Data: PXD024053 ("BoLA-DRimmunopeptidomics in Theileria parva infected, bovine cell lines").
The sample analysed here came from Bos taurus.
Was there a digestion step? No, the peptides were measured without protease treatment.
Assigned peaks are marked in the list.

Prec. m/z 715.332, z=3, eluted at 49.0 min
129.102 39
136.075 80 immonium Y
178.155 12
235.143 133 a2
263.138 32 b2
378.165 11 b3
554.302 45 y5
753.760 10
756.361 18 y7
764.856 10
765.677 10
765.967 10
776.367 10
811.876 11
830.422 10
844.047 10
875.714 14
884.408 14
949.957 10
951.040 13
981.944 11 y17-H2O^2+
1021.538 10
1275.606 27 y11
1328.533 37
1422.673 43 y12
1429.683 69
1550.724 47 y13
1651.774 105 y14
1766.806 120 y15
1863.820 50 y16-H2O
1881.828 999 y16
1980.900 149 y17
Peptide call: YVDDTQFTRFDSDAPNPR 99%
Calculated monoisotopic mass: 2142.9607 Da | Bonds covered: 9 of 17 | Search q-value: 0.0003 | Precursor neutral mass: 2142.974 Da